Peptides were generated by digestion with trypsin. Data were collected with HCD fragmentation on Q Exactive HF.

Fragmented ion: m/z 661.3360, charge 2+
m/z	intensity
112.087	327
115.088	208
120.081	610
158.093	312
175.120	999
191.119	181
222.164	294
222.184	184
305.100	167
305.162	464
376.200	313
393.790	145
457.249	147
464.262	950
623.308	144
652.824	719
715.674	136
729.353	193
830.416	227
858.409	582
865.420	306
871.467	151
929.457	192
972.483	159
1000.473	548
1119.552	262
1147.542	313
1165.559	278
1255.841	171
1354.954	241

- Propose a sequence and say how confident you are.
  RSNVTGNEAAFR
Confidence: confident, 99%

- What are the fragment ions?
  immonium R-17 = 112.087 | immonium F = 120.081 | y1-17 = 158.093 | y1 = 175.120 | y2-17 = 305.162 | y3-17 = 376.200 | b4 = 457.249 | y4 = 464.262 | precursor-17^2 = 652.824 | b7 = 729.353 | a8 = 830.416 | b8 = 858.409 | y8 = 865.420 | b9 = 929.457 | a10 = 972.483 | b10 = 1000.473 | a11 = 1119.552 | b11 = 1147.542 | y11 = 1165.559

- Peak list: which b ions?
  b4, b7, b8, b9, b10 and b11.

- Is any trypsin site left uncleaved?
  Yes, 1; the enzyme did not cut after R1.

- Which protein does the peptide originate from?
  Hyaluronan/mRNA-binding protein domain-containing protein (SMACR_05296, A0A8S8ZNC7), residues 58 to 69.

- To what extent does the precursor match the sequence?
  Theory gives m/z 661.3340; the error is then +3.0 ppm.